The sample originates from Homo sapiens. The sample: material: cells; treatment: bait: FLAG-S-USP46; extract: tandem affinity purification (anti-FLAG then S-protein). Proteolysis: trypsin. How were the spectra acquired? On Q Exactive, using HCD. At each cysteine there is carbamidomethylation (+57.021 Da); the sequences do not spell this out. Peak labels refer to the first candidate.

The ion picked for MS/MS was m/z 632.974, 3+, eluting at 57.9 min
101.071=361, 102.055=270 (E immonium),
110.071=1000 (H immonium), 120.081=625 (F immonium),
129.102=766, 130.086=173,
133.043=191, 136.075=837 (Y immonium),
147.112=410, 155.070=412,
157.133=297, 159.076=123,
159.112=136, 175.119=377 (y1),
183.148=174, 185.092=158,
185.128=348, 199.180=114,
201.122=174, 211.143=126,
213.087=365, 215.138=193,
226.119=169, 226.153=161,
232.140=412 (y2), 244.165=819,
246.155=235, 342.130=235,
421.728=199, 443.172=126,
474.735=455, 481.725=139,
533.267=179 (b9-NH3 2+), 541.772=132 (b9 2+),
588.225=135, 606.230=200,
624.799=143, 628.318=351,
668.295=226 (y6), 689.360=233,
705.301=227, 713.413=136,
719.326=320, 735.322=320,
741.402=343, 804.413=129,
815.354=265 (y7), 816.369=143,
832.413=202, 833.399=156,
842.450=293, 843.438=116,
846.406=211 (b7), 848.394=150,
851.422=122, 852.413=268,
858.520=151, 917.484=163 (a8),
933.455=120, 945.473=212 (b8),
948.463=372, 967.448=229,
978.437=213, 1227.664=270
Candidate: GRIEFENVHFSYADGR (0.90)
Modifications: none
Elemental formula: C84H121N25O26
Intensity explained: 28%
Cleavages seen: 6 of 15
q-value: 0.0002
Protein match: ATP-binding cassette sub-family B member 6 (ABCB6, Q9NP58)
Organism: Homo sapiens
Residues whose order the peaks leave open: G1-N7, S11-D14